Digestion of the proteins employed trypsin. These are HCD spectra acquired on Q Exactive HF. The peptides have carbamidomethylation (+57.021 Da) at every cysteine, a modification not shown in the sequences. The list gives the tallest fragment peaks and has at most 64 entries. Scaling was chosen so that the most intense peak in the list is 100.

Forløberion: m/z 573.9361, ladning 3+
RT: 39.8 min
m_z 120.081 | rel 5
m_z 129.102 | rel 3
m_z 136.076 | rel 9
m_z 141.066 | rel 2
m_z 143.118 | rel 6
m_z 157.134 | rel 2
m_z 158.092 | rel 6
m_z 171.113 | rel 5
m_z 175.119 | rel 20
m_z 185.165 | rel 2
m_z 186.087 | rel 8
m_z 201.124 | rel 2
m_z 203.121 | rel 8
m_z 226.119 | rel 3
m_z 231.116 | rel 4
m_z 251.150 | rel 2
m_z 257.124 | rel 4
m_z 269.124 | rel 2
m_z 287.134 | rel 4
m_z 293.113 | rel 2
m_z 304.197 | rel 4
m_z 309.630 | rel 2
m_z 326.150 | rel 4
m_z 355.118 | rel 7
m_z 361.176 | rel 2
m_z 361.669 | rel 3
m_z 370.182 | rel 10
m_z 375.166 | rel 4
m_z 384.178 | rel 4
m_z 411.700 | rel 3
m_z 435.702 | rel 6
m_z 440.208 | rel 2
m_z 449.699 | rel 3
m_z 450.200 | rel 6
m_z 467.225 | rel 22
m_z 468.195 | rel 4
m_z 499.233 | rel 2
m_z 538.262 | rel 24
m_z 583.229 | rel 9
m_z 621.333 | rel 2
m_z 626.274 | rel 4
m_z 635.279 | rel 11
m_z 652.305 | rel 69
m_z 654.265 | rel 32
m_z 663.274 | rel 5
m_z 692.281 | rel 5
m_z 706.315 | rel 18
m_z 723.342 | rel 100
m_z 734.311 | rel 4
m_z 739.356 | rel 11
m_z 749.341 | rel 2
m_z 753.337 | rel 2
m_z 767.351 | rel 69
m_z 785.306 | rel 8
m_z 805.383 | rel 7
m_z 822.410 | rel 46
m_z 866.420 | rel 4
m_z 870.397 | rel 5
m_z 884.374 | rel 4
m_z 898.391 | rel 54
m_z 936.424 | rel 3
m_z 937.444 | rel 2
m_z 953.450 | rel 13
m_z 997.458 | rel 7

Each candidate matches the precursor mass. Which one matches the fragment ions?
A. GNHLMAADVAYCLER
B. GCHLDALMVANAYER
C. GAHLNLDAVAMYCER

B, that is, GCHLDALMVANAYER.

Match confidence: very high
Explained peaks: imm. Y = 136.076, int VA-CO = 143.118, y1-NH3 = 158.092, int VA = 171.113, y1 = 175.119, int AN = 186.087, int MV-CO = 203.121, int MV = 231.116, int HL = 251.150, int ANA = 257.124, y2-NH3 = 287.134, int YE = 293.113, b3 = 355.118, b7 2+ = 384.178, b8 2+ = 449.699, y3 = 467.225, b9 2+ = 499.233, y4 = 538.262, b5 = 583.229, a6 = 626.274, y5-NH3 = 635.279, y5 = 652.305, b6 = 654.265, y6-NH3 = 706.315, y6 = 723.342, a7 = 739.356, b7-H2O = 749.341, b7 = 767.351, y7-NH3 = 805.383, y7 = 822.410, a8 = 870.397, b8 = 898.391, y8-NH3 = 936.424, y8 = 953.450, b9 = 997.458